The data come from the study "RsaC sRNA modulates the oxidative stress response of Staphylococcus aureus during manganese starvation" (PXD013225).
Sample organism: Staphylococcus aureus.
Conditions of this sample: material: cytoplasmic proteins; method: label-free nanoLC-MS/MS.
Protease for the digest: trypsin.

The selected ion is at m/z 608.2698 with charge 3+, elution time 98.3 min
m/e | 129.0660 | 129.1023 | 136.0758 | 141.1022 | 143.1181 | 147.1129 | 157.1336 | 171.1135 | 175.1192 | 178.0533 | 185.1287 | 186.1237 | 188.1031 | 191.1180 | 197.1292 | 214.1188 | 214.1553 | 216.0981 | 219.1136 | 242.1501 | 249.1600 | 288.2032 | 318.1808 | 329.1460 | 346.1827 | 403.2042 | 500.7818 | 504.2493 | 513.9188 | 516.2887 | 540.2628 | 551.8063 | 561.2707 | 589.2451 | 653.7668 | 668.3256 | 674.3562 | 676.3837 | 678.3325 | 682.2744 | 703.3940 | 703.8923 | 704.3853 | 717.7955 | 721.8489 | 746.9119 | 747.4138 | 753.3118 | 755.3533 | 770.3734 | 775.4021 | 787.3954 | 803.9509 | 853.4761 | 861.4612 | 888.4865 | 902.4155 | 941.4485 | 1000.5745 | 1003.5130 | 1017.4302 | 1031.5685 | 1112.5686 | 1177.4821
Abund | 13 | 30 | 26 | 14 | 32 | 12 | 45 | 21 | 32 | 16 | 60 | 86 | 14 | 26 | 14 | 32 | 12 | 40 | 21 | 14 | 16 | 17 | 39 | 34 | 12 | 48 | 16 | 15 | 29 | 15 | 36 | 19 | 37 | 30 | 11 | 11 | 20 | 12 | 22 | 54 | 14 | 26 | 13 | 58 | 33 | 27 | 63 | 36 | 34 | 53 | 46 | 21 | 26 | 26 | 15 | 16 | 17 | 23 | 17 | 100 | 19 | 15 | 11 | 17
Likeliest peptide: GLFAAGEC(+57.02)DFSQHGGNR
How sure: 0.99
Mass error: +1.3 ppm; Share of listed intensity explained: 28%; Backbone bonds with an ion: 14 of 16; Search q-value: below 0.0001; Neutral mass: 1821.788 Da
Fragment matches:
mz,ion
143.1181,a2
171.1135,b2
175.1192,y1
318.1808,b3
346.1827,y3
403.2042,y4
540.2628,y5
589.2451,y10²⁺
653.7668,y11²⁺
668.3256,y6
682.2744,y12²⁺
717.7955,y13²⁺
753.3118,y14²⁺
755.3533,y7
902.4155,y8
1017.4302,y9
1177.4821,y10
Likely also present: NVDITLGPEMK [z=2] - y1 147.1129, b2 214.1188, b3 329.1460, y4 504.2493, y5 561.2707, y6 674.3562, y7 775.4021, y8 888.4865, y9 1003.5130